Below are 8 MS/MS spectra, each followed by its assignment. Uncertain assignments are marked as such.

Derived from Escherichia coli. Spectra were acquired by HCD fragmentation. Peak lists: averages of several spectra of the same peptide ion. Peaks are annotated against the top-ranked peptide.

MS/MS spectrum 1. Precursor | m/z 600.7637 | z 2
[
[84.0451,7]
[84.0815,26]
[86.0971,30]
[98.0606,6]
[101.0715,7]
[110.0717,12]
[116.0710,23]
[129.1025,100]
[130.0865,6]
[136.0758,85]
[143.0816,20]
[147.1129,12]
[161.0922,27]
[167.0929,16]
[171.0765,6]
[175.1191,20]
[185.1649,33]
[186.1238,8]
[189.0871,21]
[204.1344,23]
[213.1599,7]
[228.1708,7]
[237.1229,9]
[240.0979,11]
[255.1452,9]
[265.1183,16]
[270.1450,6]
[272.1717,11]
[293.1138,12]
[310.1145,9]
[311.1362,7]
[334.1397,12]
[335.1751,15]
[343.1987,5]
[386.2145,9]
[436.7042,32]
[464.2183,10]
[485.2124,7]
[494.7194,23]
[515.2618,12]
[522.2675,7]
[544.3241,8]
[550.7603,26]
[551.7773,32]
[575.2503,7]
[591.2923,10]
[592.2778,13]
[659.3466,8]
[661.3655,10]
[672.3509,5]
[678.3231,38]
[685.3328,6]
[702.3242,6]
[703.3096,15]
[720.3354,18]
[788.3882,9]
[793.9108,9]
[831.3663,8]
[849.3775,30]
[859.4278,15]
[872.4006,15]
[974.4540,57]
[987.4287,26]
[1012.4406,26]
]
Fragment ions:
147.1129,y1
204.1344,y2
335.1751,y3
464.2183,y4
592.2778,y5
720.3354,y6
849.3775,y7
1012.4406,y8
189.0871,b2
129.1025,y1-H2O
130.0865,y1-NH3
186.1238,y2-H2O
575.2503,y5-NH3
702.3242,y6-H2O
703.3096,y6-NH3
831.3663,y7-H2O
171.0765,b2-H2O
334.1397,b3-H2O
161.0922,a2
84.0451,imm E-H2O
84.0815,imm K-NH3
101.0715,imm Q
136.0758,imm Y
Top candidate: STYEQQEMGK (confidence 0.99)
Mods: none; Formula: C49H77N13O20S; Bonds covered: 8 of 9; Species: Escherichia coli

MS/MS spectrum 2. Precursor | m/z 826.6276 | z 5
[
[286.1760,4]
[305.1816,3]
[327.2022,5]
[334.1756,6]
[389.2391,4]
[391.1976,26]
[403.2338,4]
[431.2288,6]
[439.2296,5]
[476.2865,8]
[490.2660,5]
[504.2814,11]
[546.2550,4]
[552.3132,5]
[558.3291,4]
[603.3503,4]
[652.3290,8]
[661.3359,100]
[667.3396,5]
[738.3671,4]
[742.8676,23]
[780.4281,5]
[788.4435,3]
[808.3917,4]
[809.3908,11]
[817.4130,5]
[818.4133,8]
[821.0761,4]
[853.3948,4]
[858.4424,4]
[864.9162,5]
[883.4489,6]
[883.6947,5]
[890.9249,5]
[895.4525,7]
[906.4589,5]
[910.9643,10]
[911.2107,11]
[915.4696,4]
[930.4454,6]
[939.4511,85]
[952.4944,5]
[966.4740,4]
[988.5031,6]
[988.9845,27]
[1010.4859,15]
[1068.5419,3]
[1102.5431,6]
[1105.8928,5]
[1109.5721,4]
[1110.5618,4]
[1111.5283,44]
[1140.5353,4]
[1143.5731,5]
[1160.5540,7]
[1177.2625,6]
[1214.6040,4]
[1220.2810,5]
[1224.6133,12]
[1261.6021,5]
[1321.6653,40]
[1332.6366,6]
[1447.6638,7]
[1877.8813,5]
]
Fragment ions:
305.1816,y3
788.4435,y8
1109.5721,y20++
1105.8928,y30+++
1143.5731,y31+++
1177.2625,y32+++
286.1760,b3
Top candidate: TLASVQTLDESRLPEGDVTVDVHWSSLNYKDALAITGK (confidence 0.60)

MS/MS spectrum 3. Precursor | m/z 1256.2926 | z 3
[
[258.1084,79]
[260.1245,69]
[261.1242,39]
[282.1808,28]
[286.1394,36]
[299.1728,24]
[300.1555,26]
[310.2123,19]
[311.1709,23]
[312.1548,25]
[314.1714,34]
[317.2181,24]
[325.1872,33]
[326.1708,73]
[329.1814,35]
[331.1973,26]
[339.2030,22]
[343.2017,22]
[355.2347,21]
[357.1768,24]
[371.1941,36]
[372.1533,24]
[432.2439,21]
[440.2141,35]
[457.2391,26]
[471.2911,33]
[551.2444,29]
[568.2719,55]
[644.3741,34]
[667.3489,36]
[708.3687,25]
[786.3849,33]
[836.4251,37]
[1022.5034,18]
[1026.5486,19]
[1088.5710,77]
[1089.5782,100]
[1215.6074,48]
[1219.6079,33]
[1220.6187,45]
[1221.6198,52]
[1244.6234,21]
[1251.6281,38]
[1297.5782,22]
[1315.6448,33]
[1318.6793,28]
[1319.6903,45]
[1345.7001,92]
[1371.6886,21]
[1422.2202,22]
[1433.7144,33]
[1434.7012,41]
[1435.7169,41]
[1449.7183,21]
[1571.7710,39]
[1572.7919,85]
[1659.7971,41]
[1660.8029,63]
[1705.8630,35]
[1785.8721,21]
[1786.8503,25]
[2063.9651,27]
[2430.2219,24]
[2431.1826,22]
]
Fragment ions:
644.3741,y6
1088.5710,y10
1219.6079,y11
1318.6793,y12
1433.7144,y13
1785.8721,y16
260.1245,b3
1705.8630,b17
314.1714,y6-NH3++
708.3687,y13-H2O++
1022.5034,y18-H2O++
1251.6281,b12-NH3
2431.1826,b23-H2O
258.1084,internal EAG
326.1708,internal PVE
339.2030,internal APAV
355.2347,internal AGLL
371.1941,internal EAGL
1089.5782,y10 M+1
1220.6187,y11 M+1
1221.6198,y11 M+2
1319.6903,y12 M+1
1434.7012,y13 M+1
1435.7169,y13 M+2
1786.8503,y16 M+1
Top candidate: TSAVPVEN[Deamidated]QVIEAPAVVFESQHDVMPAFEAGLLDR (confidence 0.90)
Mods: deamidation on N8; Formula: C167H260N42O55S; Bonds covered: 8 of 34; Species: Escherichia coli

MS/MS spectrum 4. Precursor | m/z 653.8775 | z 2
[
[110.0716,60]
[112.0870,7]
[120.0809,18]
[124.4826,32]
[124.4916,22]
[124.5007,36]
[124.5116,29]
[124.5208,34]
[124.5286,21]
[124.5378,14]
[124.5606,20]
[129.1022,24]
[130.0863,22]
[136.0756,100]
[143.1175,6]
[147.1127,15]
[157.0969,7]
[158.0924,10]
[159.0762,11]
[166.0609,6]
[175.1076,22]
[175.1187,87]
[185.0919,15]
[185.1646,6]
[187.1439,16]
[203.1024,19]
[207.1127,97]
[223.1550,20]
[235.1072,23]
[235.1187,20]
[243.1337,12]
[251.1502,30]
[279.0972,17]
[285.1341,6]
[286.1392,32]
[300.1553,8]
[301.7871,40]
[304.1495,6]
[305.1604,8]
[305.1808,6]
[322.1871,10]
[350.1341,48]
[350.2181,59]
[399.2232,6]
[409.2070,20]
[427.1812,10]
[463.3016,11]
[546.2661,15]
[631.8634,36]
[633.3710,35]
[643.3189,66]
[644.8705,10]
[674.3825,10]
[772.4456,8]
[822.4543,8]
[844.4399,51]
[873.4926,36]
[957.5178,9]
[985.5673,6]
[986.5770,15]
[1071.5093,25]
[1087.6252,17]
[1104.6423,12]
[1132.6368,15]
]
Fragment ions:
175.1187,y1
322.1871,y2
633.3710,y5
1104.6423,y9
203.1024,b2
304.1495,b3
674.3825,b6
985.5673,b9
1132.6368,b10
158.0924,y1-NH3
305.1604,y2-NH3
772.4456,y6-NH3
873.4926,y7-NH3
986.5770,y8-NH3
1087.6252,y9-NH3
185.0919,b2-H2O
286.1392,b3-H2O
399.2232,b4-H2O
175.1076,a2
644.8705,precursor-H2O++
112.0870,imm R-NH3
120.0809,imm F
Top candidate: TTTITRPTLFR (confidence 0.99)
Mods: none; Formula: C58H99N17O17; Bonds covered: 5 of 10; Species: Escherichia coli

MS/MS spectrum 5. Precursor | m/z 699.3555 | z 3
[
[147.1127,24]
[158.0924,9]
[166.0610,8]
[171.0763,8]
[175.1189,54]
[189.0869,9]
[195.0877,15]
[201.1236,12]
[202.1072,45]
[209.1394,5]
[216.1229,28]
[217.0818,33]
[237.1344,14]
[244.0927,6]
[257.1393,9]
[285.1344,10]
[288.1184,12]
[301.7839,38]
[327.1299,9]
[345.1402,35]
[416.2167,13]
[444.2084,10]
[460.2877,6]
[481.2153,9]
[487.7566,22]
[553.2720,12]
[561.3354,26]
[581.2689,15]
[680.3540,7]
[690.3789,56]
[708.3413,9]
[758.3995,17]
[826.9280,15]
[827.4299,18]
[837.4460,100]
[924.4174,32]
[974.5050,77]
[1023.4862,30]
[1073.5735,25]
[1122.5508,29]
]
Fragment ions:
175.1189,y1
460.2877,y4
561.3354,y5
690.3789,y6
837.4460,y7
974.5050,y8
487.7566,y8++
1073.5735,y9
758.3995,y14++
826.9280,y15++
217.0818,b2
288.1184,b3
345.1402,b4
444.2084,b5
581.2689,b6
924.4174,b10
1023.4862,b11
1122.5508,b12
158.0924,y1-NH3
327.1299,b4-H2O
553.2720,b12-NH3++
189.0869,a2
416.2167,a5
195.0877,internal HG
209.1394,internal VH-CO
237.1344,internal VH
244.0927,internal DAG
257.1393,internal HF-CO
285.1344,internal HF
827.4299,y15++ M+1
Top candidate: TDAGVHGTGQVVHFETTALR (confidence 0.99)
Mods: none; Formula: C90H142N28O30; Bonds covered: 13 of 19; Species: Escherichia coli

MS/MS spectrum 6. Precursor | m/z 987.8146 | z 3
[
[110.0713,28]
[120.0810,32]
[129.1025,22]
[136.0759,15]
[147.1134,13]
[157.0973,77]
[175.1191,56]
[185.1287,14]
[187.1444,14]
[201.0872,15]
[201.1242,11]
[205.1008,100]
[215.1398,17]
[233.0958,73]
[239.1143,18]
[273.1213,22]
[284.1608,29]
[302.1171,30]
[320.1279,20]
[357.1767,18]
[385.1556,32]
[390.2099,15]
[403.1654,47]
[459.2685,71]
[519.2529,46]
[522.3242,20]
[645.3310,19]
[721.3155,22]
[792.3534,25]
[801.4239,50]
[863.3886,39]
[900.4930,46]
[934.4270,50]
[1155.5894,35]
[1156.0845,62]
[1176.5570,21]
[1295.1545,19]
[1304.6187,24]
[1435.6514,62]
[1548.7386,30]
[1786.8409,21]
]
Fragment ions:
175.1191,y1
390.2099,y3
519.2529,y4
721.3155,y6
792.3534,y7
863.3886,y8
934.4270,y9
1176.5570,y11
1304.6187,y12
1435.6514,y13
1548.7386,y14
1786.8409,y16
233.0958,b2
320.1279,b3
302.1171,b3-H2O
403.1654,b4-H2O
1155.5894,b23-H2O++
1156.0845,b23-NH3++
205.1008,a2
185.1287,internal IA
187.1444,internal TI-CO
201.1242,internal VT
215.1398,internal TI
239.1143,internal TH
357.1767,internal DAVA
110.0713,imm H
Top candidate: TMSTIVDAVASVTHIMQEIAAASDEQSR (confidence 0.99)
Mods: none; Formula: C122H205N35O46S2; Bonds covered: 14 of 27; Species: Escherichia coli

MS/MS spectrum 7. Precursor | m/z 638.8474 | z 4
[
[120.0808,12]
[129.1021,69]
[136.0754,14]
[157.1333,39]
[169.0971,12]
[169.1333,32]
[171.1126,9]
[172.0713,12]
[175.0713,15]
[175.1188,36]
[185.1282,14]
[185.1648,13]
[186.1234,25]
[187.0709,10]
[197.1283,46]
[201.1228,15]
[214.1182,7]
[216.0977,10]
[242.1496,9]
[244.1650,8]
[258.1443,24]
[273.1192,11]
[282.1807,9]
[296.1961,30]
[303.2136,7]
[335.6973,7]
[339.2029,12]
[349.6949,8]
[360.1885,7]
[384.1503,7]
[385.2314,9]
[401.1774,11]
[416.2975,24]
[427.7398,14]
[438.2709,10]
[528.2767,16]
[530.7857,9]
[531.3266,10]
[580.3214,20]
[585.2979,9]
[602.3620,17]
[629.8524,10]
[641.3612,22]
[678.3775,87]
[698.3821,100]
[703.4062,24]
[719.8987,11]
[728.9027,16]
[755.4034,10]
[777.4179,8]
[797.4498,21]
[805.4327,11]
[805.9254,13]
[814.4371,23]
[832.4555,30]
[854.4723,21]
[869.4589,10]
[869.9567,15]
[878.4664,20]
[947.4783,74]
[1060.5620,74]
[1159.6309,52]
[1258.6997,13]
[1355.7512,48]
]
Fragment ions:
175.1188,y1
303.2136,y2
416.2975,y3
531.3266,y4
602.3620,y5
703.4062,y6
832.4555,y7
947.4783,y8
1060.5620,y9
530.7857,y9++
1159.6309,y10
580.3214,y10++
1258.6997,y11
629.8524,y11++
1355.7512,y12
678.3775,y12++
728.9027,y13++
814.4371,y15++
878.4664,y17++
175.0713,b2
360.1885,b4
528.2767,b6
641.3612,b7
698.3821,b8
349.6949,b8++
797.4498,b9
854.4723,b10
427.7398,b10++
719.8987,y13-H2O++
777.4179,y14-NH3++
805.4327,y15-H2O++
805.9254,y15-NH3++
869.4589,y17-H2O++
869.9567,y17-NH3++
157.1333,internal AI-CO
169.0971,internal PA
169.1333,internal PV-CO
171.1126,internal IG
172.0713,internal GN
185.1282,internal AI
186.1234,internal GK
187.0709,internal AD
197.1283,internal PV
214.1182,internal GVG
216.0977,internal NT
242.1496,internal AIG
273.1192,internal GNT
282.1807,internal PAI
296.1961,internal PVV
339.2029,internal PAIG
438.2709,internal PAIGV
Top candidate: SSGKPAIGVGAGNTPVVIDETADIKR (confidence 0.99)
Mods: none; Formula: C109H186N32O38; Bonds covered: 21 of 25; Species: Escherichia coli

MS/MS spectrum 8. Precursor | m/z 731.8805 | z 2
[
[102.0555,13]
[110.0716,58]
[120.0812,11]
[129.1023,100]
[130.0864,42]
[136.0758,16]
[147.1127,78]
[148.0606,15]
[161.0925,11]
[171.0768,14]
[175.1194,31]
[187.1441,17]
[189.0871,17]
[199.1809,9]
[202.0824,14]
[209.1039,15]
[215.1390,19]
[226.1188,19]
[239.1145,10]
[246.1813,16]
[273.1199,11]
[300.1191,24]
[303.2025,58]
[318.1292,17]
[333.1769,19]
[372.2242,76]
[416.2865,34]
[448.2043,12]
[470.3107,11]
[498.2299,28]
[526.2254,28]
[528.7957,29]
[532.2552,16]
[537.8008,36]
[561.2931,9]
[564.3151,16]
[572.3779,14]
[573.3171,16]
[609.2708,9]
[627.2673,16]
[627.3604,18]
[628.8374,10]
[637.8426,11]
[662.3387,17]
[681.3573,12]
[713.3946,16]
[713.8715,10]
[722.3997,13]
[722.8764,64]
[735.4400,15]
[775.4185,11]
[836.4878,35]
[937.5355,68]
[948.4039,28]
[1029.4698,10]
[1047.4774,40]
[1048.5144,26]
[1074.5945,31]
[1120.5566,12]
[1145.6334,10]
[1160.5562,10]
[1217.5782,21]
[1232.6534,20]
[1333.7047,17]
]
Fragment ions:
147.1127,y1
246.1813,y2
303.2025,y3
416.2865,y4
572.3779,y6
735.4400,y7
836.4878,y8
937.5355,y9
1074.5945,y10
537.8008,y10++
1145.6334,y11
573.3171,y11++
637.8426,y12++
681.3573,y13++
189.0871,b2
318.1292,b3
526.2254,b5
627.2673,b6
948.4039,b9
1047.4774,b10
1160.5562,b11
1217.5782,b12
129.1023,y1-H2O
130.0864,y1-NH3
528.7957,y10-H2O++
564.3151,y11-H2O++
628.8374,y12-H2O++
171.0768,b2-H2O
300.1191,b3-H2O
1029.4698,b10-H2O
161.0925,a2
498.2299,a5
722.8764,precursor-H2O++
209.1039,internal AH
239.1145,internal HT
102.0555,imm E
110.0716,imm H
136.0758,imm Y
Top candidate: TSEAHTTYGVIGVK (confidence 0.99)
Mods: none; Formula: C64H103N17O22; Bonds covered: 13 of 13; Species: Escherichia coli